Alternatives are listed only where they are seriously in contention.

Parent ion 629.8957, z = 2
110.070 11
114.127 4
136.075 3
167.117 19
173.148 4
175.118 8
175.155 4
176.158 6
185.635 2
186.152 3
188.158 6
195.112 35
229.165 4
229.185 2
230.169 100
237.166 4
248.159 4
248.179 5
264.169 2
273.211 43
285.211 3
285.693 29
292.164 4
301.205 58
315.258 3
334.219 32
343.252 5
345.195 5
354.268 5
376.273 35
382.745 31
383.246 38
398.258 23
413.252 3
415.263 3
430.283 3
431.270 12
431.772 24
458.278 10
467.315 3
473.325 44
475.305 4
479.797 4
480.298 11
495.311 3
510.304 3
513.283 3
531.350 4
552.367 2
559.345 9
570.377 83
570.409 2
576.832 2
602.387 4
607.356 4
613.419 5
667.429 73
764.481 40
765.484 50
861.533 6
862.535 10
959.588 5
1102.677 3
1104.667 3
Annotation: 167.117 = internal PP-CO, 195.112 = internal PP, 230.169 = intact tag, 273.211 = a1, 292.164 = internal PPP, 301.205 = b1, 334.219 = y4++, 376.273 = y1, 382.745 = y5++, 398.258 = b2, 431.270 = y6++, 467.315 = a3, 473.325 = y2, 479.797 = y7++, 495.311 = b3, 552.367 = y3-H2O, 570.377 = y3, 667.429 = y4, 764.481 = y5, 861.533 = y6
Best match: (tmt)-APPPPPPK(tmt) 99%
Mods: a TMT 6/10/11-plex tag on the N-terminus and a TMT 6/10/11-plex tag on K8
Elemental formula: C55[13C]8H101N11[15N]2O13
Theoretical neutral mass: 1257.7851 Da
Precursor mass error: -6.5 ppm
Explained intensity: 67%
Bond coverage: 7 of 7
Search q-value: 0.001

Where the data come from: The digestion used trypsin. Fragmentation technique: HCD.